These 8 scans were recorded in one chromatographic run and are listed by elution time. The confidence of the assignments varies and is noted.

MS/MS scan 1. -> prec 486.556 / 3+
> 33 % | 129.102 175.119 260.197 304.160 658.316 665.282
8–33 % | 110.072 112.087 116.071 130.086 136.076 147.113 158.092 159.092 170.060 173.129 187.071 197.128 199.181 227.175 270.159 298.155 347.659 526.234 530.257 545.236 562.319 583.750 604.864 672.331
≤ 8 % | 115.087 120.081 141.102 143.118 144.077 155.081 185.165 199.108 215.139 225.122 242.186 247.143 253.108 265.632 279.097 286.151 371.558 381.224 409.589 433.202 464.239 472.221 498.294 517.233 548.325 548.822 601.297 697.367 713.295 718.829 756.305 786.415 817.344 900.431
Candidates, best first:
  KYDEIDAAPEER plus a sodium ion in place of a proton (+21.982 Da), site not determined (fairly confident, 90%)
Fragment annotation: 112.087: imm. R-NH3, 136.076: imm. Y, 158.092: y1-NH3+, 175.119: y1+, 265.632: y4++, 286.151: y2-H2O+, 304.160: y2+, 433.202: y3+, 517.233: y9-H2O++, 526.234: y9++, 530.257: y4+, 583.750: y10++, 601.297: y5+, 665.282: y11++, 672.331: y6+

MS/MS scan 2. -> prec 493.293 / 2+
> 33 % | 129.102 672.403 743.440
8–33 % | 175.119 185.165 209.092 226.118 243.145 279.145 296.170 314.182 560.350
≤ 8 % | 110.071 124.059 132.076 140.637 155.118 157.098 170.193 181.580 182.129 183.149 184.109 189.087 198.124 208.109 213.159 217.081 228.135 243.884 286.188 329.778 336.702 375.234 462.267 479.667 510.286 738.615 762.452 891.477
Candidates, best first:
  NKAPLSLSR (confident, 99%)
Fragment annotation: 175.119: y1+, 226.118: b2-NH3+, 243.145: b2+, 286.188: a3+, 296.170: b3-H2O+, 314.182: b3+, 336.702: y6++, 375.234: y3+, 462.267: y4+, 672.403: y6+, 743.440: y7+

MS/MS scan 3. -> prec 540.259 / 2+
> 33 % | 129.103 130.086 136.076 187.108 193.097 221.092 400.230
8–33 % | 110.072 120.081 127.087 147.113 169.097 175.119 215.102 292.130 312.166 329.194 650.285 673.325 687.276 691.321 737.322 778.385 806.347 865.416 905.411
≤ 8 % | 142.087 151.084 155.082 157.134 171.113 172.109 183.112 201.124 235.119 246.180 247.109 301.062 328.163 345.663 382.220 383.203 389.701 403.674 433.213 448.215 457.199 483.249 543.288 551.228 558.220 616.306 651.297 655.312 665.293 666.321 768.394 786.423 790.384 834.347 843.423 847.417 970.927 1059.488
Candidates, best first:
  DVSPHEFVK, carrying a sodium ion in place of a proton (+21.982 Da) at an undetermined site (fairly confident, 90%)
Fragment annotation: 110.072: imm. H, 120.081: imm. F, 129.103: y1-H2O+, 130.086: y1-NH3+, 147.113: y1+, 187.108: a2+, 215.102: b2+, 246.180: y2+, 389.701: y6++, 433.213: y7++, 687.276: b6+, 778.385: y6+, 806.347: a7+, 834.347: b7+, 847.417: y7-H2O+, 865.416: y7+

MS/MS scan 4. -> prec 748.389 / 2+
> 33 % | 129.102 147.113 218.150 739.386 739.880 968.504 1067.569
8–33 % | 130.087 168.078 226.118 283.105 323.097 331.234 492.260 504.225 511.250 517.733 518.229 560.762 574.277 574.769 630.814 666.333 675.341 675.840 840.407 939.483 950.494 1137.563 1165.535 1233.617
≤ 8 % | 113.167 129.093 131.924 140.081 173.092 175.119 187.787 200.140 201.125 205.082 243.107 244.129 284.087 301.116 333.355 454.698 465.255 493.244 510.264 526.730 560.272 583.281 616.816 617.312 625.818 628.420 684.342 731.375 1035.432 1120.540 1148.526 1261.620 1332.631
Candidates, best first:
  QGDKVGSSEAALLAK with a sodium ion in place of a proton (+21.982 Da); the site is not settled (fairly confident, 90%)
Fragment annotation: 129.102: y1-H2O+, 130.087: y1-NH3+, 147.113: y1+, 168.078: b2-H2O+, 200.140: y2-H2O+, 201.125: y2-NH3+, 218.150: y2+, 244.129: internal DK, 283.105: b3-H2O+, 284.087: b3-NH3+, 301.116: b3+, 331.234: y3+, 510.264: b5-H2O+, 511.250: b5-NH3+, 517.733: b11-H2O++, 518.229: b11-NH3++, 526.730: b11++, 574.277: b12-H2O++, 574.769: b12-NH3++, 583.281: b12++, 630.814: b13-H2O++, 666.333: b14-H2O++, 675.341: b14++, 675.840: y14-NH3++, 739.386: parent-H2O++, 739.880: parent-NH3++, 950.494: y10-H2O+, 968.504: y10+, 1035.432: b11-NH3+, 1067.569: y11+, 1148.526: b12-NH3+, 1165.535: b12+, 1261.620: b13-NH3+, 1332.631: b14-NH3+

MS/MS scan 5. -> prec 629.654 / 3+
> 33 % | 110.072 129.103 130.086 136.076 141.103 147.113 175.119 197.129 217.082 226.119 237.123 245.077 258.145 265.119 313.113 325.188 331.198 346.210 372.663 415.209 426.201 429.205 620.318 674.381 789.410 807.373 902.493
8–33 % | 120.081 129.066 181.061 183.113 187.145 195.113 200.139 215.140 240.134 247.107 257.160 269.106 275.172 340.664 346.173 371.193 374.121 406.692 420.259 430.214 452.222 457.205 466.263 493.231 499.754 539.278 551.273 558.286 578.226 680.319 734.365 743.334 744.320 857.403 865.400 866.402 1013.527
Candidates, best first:
  KAHMM[Oxidation]EIQIN[Deamidated]GGTIAQK (tentative, 55%)
  KAHM[Oxidation]MEIQIN[Deamidated]GGTIAQK (tentative, 45%)
Fragment annotation, taking the likeliest candidate: 110.072: imm. H, 129.103: y1-H2O+, 130.086: y1-NH3+, 147.113: y1+, 183.113: b2-NH3+, 200.139: b2+, 257.160: y2-H2O+, 258.145: y2-NH3+, 275.172: y2+, 346.210: y3+, 371.193: internal EIQ, 372.663: b6++, 429.205: b7++, 493.231: b8++, 551.273: b5-CH4SO+, 674.381: y7+, 680.319: b6-CH4SO+, 744.320: b6+, 789.410: y8+, 857.403: b7+, 902.493: y9+, 1013.527: y10-NH3+

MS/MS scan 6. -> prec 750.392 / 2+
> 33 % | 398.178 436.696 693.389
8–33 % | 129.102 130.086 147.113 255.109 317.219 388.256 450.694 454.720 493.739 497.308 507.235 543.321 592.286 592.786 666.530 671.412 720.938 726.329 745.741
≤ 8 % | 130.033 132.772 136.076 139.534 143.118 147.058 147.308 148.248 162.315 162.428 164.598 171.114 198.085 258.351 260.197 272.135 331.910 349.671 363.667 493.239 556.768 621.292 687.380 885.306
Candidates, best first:
  DRPYGHC[Propionamide]LVAGLK (fairly confident, 90%)
Fragment annotation: 129.102: y1-H2O+, 130.086: y1-NH3+, 136.076: imm. Y, 147.113: y1+, 255.109: b2-NH3+, 260.197: y2+, 272.135: b2+, 317.219: y3+, 363.667: b6++, 388.256: y4+, 450.694: b7++, 507.235: b8++, 556.768: b9++, 592.286: b10++, 592.786: b10++ iso1, 726.329: b6+

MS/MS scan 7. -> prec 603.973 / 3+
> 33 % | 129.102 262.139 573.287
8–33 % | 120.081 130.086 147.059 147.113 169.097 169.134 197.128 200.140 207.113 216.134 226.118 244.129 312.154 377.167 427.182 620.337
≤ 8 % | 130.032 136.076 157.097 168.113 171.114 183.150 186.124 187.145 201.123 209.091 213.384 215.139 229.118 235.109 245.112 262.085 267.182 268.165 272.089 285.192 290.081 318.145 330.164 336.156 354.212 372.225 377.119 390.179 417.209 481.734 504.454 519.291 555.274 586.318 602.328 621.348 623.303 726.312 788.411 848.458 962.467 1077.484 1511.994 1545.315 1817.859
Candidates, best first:
  KGVSFTIDC[Propionamide]SKPVDDK (fairly confident, 90%)
Fragment annotation: 120.081: imm. F, 129.102: y1-H2O+, 130.086: y1-NH3+, 147.113: y1+, 157.097: internal GV, 168.113: b2-H2O+, 169.097: b2-NH3+, 169.134: internal PV-CO, 186.124: b2+, 187.145: internal TI-CO, 197.128: internal PV, 201.123: internal ID-CO, 207.113: internal SF-CO, 215.139: internal TI, 216.134: internal SK, 229.118: internal ID, 235.109: internal SF, 244.129: y2-H2O+, 245.112: y2-NH3+, 262.085: internal C[Propionamide]S, 262.139: y2+, 267.182: b3-H2O+, 268.165: b3-NH3+, 285.192: b3+, 290.081: internal DC[Propionamide], 312.154: internal PVD, 318.145: internal SFT-H2O, 330.164: internal TID, 336.156: internal SFT, 354.212: b4-H2O+, 372.225: b4+, 377.167: y3+, 390.179: internal C[Propionamide]SK, 427.182: internal PVDD, 481.734: y8++, 519.291: b5+, 555.274: b10++, 573.287: y5+, 602.328: b6-H2O+, 620.337: b6+, 788.411: y7+, 848.458: b8+, 962.467: y8+, 1077.484: y9+

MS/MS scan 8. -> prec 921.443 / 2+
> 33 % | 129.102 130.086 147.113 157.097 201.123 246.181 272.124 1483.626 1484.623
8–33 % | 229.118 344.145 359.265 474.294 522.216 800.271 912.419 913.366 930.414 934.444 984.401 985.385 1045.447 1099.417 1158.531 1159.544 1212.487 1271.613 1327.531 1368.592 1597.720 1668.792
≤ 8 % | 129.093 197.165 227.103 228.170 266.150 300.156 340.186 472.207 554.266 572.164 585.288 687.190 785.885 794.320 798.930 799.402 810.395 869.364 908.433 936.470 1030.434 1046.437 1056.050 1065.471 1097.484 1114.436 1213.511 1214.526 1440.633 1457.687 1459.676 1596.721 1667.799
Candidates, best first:
  GVDLDALLDMSTDDLVK and a sodium ion in place of a proton (+21.982 Da), position not fixed by the fragments (fairly confident, 90%)
Fragment annotation: 129.102: a2+, 130.086: y1-NH3+, 147.113: y1+, 157.097: b2+, 201.123: internal DL-CO, 228.170: y2-H2O+, 229.118: internal DL, 246.181: y2+, 272.124: b3+, 300.156: internal LDA, 344.145: internal DLD, 359.265: y3+, 474.294: y4+, 785.885: y14++, 908.433: y8+, 934.444: b9+, 1045.447: y9+, 1158.531: y10+, 1159.544: y10+ iso1, 1271.613: y11+, 1368.592: b13+, 1457.687: y13+, 1483.626: b14+, 1484.623: b14+ iso1, 1596.721: b15+

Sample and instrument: Species sampled: Arabidopsis thaliana. The study examines how abscisic acid signalling regulates mRNA translation efficiency in Arabidopsis through the RNA-binding proteins GRP7 and GRP8. In this proteomics part, FLAG-tagged ribosomal protein eL18 was immunoprecipitated from transgenic seedlings to identify ribosome-associated proteins, with wild-type Col-0 seedlings as the negative control. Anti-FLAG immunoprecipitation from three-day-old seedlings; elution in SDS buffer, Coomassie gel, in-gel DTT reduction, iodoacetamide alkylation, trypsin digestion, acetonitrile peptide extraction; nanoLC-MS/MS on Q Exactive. Recorded for this sample: material: seedlings, 3 days old; strain: Col-0; genotype: pACTIN2::FLAG-eL18y transgenic; extract: anti-FLAG immunoprecipitate; method: in-gel digest, nanoLC-MS/MS Q Exactive. Protein cleavage by trypsin. Precursor fragmentation: HCD.